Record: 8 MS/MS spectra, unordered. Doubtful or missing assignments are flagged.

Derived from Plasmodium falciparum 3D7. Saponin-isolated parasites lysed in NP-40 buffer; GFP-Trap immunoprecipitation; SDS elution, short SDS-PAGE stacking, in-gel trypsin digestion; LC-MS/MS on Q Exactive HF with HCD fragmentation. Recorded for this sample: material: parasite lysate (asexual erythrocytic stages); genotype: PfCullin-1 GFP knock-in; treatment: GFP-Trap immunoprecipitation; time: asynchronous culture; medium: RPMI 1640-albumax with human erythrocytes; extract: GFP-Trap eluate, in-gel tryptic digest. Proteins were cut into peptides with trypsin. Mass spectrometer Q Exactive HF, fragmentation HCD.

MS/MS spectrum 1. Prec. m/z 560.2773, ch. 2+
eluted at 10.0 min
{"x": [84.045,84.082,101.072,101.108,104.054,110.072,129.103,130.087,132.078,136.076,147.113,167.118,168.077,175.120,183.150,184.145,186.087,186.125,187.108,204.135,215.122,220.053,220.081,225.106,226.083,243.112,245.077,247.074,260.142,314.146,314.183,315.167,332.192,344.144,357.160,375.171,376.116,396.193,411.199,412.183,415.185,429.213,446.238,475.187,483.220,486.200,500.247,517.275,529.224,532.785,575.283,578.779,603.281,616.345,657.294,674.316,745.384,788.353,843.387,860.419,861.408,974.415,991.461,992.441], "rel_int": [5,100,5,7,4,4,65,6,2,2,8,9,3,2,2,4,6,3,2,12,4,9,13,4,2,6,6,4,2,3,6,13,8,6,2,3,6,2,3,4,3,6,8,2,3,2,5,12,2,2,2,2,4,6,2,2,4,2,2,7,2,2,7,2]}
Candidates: {"KMDEVANQGK": "99%"}
Theoretical neutral mass: 1118.5390 Da
Explained peaks: 84.045 = immonium E-H2O | 84.082 = immonium K-NH3 | 101.072 = immonium Q | 101.108 = a1 | 104.054 = immonium M | 129.103 = y1-H2O | 130.087 = y1-NH3 | 147.113 = y1 | 186.125 = y2-H2O | 187.108 = y2-NH3 | 204.135 = y2 | 243.112 = b2-NH3 | 260.142 = b2 | 314.146 = ANQ internal | 314.183 = y3-H2O | 315.167 = y3-NH3 | 332.192 = y3 | 344.144 = DEV internal | 357.160 = b3-H2O | 375.171 = b3 | 376.116 = MDE internal | 415.185 = DEVA internal | 429.213 = y4-NH3 | 446.238 = y4 | 475.187 = MDEV internal | 486.200 = b4-H2O | 500.247 = y5-NH3 | 517.275 = y5 | 603.281 = b5 | 616.345 = y6 | 657.294 = b6-NH3 | 674.316 = b6 | 745.384 = y7 | 788.353 = b7 | 843.387 = y8-NH3 | 860.419 = y8 | 974.415 = y9-NH3 | 991.461 = y9

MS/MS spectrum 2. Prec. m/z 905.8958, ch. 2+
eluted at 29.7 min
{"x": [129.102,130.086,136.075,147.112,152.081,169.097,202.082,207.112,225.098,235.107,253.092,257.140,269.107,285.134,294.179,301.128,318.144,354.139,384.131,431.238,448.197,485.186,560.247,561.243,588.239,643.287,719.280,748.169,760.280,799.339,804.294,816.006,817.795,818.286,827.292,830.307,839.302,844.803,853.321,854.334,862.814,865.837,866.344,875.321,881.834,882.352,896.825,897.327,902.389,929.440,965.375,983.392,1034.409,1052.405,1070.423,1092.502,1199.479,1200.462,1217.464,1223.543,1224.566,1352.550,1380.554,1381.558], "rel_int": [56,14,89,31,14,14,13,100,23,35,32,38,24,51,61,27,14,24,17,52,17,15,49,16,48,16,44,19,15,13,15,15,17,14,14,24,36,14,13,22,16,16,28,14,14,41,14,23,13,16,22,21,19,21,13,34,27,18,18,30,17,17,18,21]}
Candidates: {"SFTDHMYTSFYHFK": "99%"}
Theoretical neutral mass: 1809.7821 Da
Explained peaks: 129.102 = y1-H2O | 130.086 = y1-NH3 | 136.075 = immonium Y | 147.112 = y1 | 207.112 = a2 | 225.098 = DH-CO internal | 235.107 = b2 | 253.092 = DH internal | 257.140 = HF-CO internal | 269.107 = HM internal | 285.134 = HF internal | 294.179 = y2 | 301.128 = YH internal | 318.144 = b3-H2O | 354.139 = TDH internal | 384.131 = DHM internal | 431.238 = y3 | 448.197 = FYH internal | 560.247 = a5 | 588.239 = b5 | 719.280 = b6 | 882.352 = b7 | 929.440 = y7 | 965.375 = b8-H2O | 983.392 = b8 | 1052.405 = b9-H2O | 1070.423 = b9 | 1092.502 = y8 | 1199.479 = b10-H2O | 1223.543 = y9 | 1352.550 = a11 | 1380.554 = b11 | 1381.558 = b11 M+1

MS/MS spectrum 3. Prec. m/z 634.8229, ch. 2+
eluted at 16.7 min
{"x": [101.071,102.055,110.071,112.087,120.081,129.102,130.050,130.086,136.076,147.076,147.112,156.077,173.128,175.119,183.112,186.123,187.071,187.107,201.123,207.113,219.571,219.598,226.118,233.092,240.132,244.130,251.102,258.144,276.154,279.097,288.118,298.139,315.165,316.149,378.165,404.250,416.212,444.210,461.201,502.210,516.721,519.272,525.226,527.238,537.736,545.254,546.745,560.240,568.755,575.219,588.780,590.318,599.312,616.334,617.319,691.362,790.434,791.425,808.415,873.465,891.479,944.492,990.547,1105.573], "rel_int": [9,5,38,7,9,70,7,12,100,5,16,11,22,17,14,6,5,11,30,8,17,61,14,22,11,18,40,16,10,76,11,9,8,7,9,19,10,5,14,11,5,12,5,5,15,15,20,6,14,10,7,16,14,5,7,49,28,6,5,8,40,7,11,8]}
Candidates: {"YDVTVTADKEK": "99%"}
Theoretical neutral mass: 1267.6296 Da
Explained peaks: 102.055 = immonium E | 129.102 = y1-H2O | 130.086 = y1-NH3 | 136.076 = immonium Y | 147.112 = y1 | 173.128 = VT-CO internal | 183.112 = VT-H2O internal | 187.071 = AD internal | 201.123 = VT internal | 244.130 = DK internal | 251.102 = a2 | 258.144 = y2-H2O | 276.154 = y2 | 279.097 = b2 | 288.118 = TAD internal | 298.139 = DVT-H2O internal | 315.165 = ADK internal | 316.149 = DVT internal | 378.165 = b3 | 404.250 = y3 | 416.212 = TADK internal | 444.210 = ADKE internal | 461.201 = b4-H2O | 519.272 = y4 | 590.318 = y5 | 691.362 = y6 | 790.434 = y7 | 873.465 = y8-H2O | 891.479 = y8 | 990.547 = y9 | 1105.573 = y10

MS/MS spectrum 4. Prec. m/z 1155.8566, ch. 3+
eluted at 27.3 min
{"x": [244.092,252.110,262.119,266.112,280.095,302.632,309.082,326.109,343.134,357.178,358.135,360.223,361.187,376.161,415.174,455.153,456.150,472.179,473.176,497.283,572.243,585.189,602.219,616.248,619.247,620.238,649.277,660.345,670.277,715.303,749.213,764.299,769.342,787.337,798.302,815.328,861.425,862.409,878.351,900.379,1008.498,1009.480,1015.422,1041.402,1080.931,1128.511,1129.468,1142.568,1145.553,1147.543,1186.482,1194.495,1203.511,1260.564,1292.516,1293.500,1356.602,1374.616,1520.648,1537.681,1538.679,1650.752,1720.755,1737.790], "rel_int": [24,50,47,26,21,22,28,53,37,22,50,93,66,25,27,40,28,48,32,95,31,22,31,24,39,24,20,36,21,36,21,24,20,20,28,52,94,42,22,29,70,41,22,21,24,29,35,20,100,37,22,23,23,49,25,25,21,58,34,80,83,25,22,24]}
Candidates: {"NVFNNNEIVNNNNNNSIYNDHFSNYHNVK": "90%"}
Theoretical neutral mass: 3464.5519 Da
Explained peaks: 244.092 = NE internal | 252.110 = HN internal | 262.119 = FN internal | 343.134 = NNN internal | 357.178 = NEI internal | 358.135 = NNE internal | 360.223 = y3 | 361.187 = b3 | 376.161 = FNN internal | 415.174 = NYH internal | 472.179 = NNNE internal | 497.283 = y4 | 572.243 = b5-NH3 | 660.345 = y5 | 769.342 = y12++ | 815.328 = b7-NH3 | 861.425 = y7 | 1008.498 = y8 | 1128.511 = y9-NH3 | 1145.553 = y9 | 1260.564 = y10 | 1356.602 = y11-H2O | 1374.616 = y11 | 1520.648 = y12-NH3 | 1537.681 = y12 | 1538.679 = y12 M+1 | 1650.752 = y13 | 1720.755 = y14-NH3 | 1737.790 = y14

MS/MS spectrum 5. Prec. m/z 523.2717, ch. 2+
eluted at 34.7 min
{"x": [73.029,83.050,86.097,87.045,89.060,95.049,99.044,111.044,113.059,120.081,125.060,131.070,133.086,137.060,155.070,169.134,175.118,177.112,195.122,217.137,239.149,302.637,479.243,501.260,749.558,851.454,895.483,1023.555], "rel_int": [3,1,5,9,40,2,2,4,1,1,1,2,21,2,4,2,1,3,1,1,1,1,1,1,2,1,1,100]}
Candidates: unknown

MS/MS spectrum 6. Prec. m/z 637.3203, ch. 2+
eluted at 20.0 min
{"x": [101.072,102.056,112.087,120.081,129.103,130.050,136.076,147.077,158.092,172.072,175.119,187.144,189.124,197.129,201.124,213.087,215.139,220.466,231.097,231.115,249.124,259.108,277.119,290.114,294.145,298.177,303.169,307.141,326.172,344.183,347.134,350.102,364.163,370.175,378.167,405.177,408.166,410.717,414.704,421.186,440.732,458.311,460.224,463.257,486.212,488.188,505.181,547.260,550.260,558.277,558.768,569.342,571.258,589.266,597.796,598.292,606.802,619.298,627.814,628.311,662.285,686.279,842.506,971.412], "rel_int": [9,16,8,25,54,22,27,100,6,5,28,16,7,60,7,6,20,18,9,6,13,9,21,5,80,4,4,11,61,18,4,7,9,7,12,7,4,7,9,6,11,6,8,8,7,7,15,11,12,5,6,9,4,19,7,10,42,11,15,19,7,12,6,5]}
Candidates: not identified

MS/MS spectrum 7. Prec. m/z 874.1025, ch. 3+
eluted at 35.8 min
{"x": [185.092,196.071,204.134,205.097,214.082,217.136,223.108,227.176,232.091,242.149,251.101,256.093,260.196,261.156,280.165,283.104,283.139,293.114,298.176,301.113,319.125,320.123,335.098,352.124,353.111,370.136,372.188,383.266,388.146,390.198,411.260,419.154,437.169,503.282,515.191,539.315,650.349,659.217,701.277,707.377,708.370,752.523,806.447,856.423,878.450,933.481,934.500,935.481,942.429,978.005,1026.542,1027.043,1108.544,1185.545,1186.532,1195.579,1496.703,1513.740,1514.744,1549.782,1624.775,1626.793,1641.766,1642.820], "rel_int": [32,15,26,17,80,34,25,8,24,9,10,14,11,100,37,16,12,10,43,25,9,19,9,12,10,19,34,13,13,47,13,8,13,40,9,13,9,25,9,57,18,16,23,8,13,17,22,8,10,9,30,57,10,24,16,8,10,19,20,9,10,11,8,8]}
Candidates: unidentified

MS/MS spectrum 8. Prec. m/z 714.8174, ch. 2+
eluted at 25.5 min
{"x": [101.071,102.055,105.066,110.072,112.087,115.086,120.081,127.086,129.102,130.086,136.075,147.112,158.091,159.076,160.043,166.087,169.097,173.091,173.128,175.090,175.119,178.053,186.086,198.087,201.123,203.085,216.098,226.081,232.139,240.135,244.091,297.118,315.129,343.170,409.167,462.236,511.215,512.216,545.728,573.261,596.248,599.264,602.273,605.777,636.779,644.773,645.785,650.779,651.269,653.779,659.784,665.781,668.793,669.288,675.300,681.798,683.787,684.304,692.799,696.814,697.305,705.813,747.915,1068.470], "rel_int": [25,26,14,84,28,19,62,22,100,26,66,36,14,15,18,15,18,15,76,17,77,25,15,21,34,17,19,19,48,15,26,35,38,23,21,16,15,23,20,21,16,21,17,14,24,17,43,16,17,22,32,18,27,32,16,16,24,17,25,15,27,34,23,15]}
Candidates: no peptide assigned